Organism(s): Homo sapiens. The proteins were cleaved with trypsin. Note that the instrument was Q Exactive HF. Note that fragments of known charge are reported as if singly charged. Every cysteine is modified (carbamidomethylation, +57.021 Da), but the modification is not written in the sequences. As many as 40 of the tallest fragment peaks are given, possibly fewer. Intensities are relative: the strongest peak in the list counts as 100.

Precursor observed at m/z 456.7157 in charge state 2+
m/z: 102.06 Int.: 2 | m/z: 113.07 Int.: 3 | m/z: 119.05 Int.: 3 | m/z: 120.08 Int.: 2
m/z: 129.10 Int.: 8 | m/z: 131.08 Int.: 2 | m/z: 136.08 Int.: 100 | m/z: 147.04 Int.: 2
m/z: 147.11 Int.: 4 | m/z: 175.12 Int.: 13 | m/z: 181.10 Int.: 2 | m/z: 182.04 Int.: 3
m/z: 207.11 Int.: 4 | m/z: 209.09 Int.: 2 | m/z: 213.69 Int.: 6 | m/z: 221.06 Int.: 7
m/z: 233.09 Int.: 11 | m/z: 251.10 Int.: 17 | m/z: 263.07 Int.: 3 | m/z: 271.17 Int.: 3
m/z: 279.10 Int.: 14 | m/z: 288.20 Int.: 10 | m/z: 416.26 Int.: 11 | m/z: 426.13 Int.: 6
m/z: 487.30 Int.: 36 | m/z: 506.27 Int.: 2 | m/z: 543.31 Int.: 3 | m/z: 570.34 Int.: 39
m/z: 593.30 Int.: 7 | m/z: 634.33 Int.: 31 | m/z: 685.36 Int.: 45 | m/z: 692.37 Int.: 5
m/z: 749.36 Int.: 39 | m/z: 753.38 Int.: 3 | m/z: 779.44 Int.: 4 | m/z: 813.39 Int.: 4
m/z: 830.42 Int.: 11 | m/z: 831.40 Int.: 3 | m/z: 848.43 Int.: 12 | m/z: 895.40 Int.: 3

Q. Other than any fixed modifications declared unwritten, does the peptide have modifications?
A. Yes. Modification entry: oxidation on M3.

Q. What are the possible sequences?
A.
1) YDM(ox)AQLR: confident, 99%

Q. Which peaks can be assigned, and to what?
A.
- y1, 175.12
- y2, 288.20
- y3, 416.26
- y4, 487.30
- y5, 634.33
- y6, 749.36
- b2, 279.10
- b3, 426.13
- y2-17, 271.17
- y5-64, 570.34
- y6-64, 685.36
- a2, 251.10
- internal DM(ox), 263.07
- immonium Y, 136.08

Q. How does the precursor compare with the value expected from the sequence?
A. The calculated value is m/z 456.7158, and the resulting error is -0.3 ppm.